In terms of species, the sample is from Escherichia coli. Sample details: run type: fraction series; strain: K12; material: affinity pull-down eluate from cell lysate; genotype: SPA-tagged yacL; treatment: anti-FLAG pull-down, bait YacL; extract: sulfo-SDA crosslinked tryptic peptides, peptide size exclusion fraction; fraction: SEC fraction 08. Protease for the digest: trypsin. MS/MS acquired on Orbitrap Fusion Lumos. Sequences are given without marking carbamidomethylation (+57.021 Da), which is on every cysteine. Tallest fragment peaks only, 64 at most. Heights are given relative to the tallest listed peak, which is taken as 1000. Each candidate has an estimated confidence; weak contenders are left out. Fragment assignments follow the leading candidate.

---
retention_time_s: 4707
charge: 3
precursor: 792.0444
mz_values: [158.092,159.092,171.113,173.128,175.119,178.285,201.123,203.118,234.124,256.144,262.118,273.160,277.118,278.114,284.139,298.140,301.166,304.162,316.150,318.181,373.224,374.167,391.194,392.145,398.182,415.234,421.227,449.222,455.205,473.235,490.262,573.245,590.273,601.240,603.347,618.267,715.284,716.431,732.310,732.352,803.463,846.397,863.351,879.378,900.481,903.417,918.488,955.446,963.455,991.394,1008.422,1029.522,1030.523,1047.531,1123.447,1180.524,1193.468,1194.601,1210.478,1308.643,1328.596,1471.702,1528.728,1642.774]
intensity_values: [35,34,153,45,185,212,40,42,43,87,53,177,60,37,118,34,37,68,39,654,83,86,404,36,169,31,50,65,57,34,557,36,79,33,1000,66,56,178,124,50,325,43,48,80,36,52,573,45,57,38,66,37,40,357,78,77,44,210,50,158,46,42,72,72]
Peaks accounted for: y1 175.119, y2 304.162, y3 391.194, y4 490.262, y5 603.347, y6 716.431, y7 803.463, y8 918.488, y9 1047.531, y10 1194.601, y11 1308.643, y12 1471.702, y13 1528.728, y14 1642.774, y16^2+ 963.455, b2 171.113, b3 318.181, b4 449.222, b6 732.352, b7 846.397, b8 903.417, b10 1180.524, y1-NH3 158.092, y3-NH3 374.167, y4-NH3 473.235, y8-H2O 900.481, y9-H2O 1029.522, a4 421.227, SI-CO internal 173.128, SI internal 201.123, NF-CO internal 234.124, PW-CO internal 256.144, NF internal 262.118, FE internal 277.118, YN internal 278.114, PW internal 284.139, DSI-H2O internal 298.140, DSI internal 316.150, FED internal 392.145, PWN internal 398.182, PWNG internal 455.205, PWNGY internal 618.267, PWNGYN internal 732.310, imm. W 159.092, y9-H2O iso1 1030.523
Likeliest peptide: VAFMPWNGYNFEDSILVSER
Confidence in the match: almost certain
PTMs: none
Precursor mass error: +0.6 ppm
Share of listed intensity explained: 84%
Protein: DNA-directed RNA polymerase subunit beta (rpoB, P0A8V4)
Position in protein: 802-821
Order taken from the database: V1-A2, P5-W6